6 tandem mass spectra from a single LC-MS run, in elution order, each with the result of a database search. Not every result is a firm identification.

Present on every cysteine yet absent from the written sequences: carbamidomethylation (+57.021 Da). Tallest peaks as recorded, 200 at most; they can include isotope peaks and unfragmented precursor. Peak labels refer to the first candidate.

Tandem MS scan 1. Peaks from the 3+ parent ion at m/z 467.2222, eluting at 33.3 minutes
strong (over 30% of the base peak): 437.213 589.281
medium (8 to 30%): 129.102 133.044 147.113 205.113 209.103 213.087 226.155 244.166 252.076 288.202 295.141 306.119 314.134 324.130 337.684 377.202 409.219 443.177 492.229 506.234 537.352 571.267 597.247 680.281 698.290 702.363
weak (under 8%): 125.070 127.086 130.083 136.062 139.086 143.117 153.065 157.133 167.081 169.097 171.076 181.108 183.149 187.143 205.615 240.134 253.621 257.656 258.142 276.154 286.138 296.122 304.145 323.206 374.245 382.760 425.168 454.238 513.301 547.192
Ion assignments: none made
Top candidate: unassigned

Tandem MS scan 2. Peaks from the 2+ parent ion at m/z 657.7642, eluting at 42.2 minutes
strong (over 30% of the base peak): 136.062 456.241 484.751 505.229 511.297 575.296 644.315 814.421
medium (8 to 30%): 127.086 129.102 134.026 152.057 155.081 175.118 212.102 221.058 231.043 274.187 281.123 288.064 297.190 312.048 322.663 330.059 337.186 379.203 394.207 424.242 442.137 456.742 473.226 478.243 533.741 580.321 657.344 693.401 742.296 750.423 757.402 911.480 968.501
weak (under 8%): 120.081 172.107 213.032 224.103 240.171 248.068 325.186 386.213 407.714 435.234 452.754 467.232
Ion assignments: none made
Top candidate: no reliable match

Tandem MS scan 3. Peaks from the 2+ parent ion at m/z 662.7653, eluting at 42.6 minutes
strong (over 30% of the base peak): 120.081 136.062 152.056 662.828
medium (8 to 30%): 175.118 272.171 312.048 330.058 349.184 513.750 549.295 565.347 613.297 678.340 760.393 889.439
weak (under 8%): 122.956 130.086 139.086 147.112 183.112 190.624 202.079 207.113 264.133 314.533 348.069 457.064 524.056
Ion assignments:
* 120.081 = imm F
* 175.118 = y1
* 207.113 = a2
* 349.184 = y3
* 549.295 = y5
* 678.340 = y6
Top candidate: FSNS[Phospho]MESLSSR
Match probability: 0.50
Other candidates: FS[Phospho]NSMESLSSR - 0.25

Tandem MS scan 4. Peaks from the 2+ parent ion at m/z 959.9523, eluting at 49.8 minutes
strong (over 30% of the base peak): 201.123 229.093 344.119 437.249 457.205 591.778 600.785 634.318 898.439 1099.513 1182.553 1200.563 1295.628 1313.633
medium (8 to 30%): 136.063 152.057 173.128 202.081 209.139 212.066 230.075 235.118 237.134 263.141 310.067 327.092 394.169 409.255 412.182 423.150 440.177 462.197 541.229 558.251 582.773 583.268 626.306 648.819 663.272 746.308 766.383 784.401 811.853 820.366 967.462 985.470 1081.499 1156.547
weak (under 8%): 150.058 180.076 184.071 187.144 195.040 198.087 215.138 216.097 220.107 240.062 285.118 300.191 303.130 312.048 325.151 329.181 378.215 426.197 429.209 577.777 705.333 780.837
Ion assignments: none made
Top candidate: none found

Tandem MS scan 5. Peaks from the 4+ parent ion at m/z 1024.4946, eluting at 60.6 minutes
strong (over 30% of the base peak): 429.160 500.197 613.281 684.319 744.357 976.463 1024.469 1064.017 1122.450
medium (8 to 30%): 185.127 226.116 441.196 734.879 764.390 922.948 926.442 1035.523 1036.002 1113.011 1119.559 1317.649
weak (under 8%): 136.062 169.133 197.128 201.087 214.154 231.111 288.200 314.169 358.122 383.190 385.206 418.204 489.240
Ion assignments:
* 185.127 = b2
* 288.200 = y2
* 314.169 = b3
* 383.190 = internal-PTPS
* 385.206 = b4
* 441.196 = internal-PVED
* 734.879 = y13-H3PO4++
* 764.390 = y6
* 922.948 = y17-H3PO4++
* 976.463 = y8
* 1035.523 = y19-H3PO4++
* 1064.017 = y20-H3PO4++
* 1113.011 = y20++
* 1119.559 = b12
* 1317.649 = b14
Top candidate: LAEAPSPAPTPSPTPVEDLGPQTSTSPGRLS[Phospho]PDFAEELR
Match probability: 0.85
Chemical formula: C175H277N46O65P

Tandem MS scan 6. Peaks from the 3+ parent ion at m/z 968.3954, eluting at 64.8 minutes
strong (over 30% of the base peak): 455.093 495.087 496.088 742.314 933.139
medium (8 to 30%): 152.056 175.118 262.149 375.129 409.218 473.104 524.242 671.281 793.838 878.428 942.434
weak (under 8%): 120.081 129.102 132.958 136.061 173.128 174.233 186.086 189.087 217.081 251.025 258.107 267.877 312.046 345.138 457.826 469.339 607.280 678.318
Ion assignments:
* 120.081 = imm F
* 175.118 = y1
* 189.087 = a2
* 217.081 = b2
* 262.149 = y2
* 345.138 = b3
* 409.218 = y3
* 524.242 = y4
* 607.280 = y5-CH4SO
* 671.281 = y5
* 678.318 = y6-CH4SO
* 742.314 = y6
* 878.428 = y8-CH4SO
* 942.434 = y8
Top candidate: SEQSSMSIEFGQES[Phospho]PEQSLAM[Oxidation]DFSR
Match probability: 0.55
Other candidates: SEQS[Phospho]SMSIEFGQESPEQSLAM[Oxidation]DFSR - 0.10; SEQSS[Phospho]MSIEFGQESPEQSLAM[Oxidation]DFSR - 0.10; SEQSSMS[Phospho]IEFGQESPEQSLAM[Oxidation]DFSR - 0.10

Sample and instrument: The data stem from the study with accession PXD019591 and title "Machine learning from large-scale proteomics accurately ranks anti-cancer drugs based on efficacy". Source species: Homo sapiens. enzyme=trypsin. The peptides were measured on Q Exactive Plus.